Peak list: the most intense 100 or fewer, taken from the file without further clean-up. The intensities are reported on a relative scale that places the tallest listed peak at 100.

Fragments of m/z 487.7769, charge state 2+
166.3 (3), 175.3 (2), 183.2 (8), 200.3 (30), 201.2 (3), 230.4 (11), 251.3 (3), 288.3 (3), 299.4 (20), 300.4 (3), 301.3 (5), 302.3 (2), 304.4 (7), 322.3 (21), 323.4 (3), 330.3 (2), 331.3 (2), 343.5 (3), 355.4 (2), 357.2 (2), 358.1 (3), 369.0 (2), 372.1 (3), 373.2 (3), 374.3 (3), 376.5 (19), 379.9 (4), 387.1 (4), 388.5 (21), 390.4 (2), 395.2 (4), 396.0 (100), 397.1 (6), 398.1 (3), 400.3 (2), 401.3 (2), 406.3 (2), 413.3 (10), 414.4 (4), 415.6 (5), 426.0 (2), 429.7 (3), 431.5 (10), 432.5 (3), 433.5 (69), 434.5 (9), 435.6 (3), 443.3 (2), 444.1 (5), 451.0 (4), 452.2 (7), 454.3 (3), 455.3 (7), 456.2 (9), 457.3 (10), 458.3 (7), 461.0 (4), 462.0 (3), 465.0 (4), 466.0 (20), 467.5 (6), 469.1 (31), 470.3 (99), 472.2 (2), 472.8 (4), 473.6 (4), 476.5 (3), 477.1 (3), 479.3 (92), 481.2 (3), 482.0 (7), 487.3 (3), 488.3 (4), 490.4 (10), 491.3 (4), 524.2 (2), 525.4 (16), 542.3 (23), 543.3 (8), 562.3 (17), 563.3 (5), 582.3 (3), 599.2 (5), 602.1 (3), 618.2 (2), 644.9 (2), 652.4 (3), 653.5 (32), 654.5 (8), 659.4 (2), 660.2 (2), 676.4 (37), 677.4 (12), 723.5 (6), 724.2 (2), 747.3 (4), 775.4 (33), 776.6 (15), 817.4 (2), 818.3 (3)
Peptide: AQVNEGK(tmt)
Reliability: near certain
Calculated mass: 973.5395 Da | Mass error: -0.3 ppm | Share of listed intensity explained: 43% | Bonds covered: 5 of 6 | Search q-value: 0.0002 | Protein match: Peptidyl-prolyl cis-trans isomerase FKBP10 (Fkbp10, Q61576) | Position in protein: 527-533 | Species: Mus musculus | Measured neutral mass: 973.539 Da | Residues the ladder does not order: A1-Q2
Peaks accounted for: 183.2 b(2)-17, 200.3 b(2), 299.4 b(3), 376.5 y(1), 388.5 y(5)^2, 413.3 b(4), 433.5 y(2), 434.5 y(2) M+1, 479.3 prec-18^2, 525.4 b(5)-17, 542.3 b(5), 543.3 b(5) M+1, 562.3 y(3), 563.3 y(3) M+1, 582.3 b(6)-17, 676.4 y(4), 677.4 y(4) M+1, 775.4 y(5), 776.6 y(5) M+1

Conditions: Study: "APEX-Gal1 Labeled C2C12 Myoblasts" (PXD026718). Organism(s): Mus musculus. Conditions of this sample: strain: C2C12; material: myoblast cells; treatment: APEX-galectin-1 proximity labeling; extract: streptavidin enrichment of biotinylated proteins. The peptides come from proteins digested with trypsin. Fragment spectra were generated by CID and measured on Orbitrap Fusion. Low-resolution MS/MS; allow 0.5 m/z on fragment masses.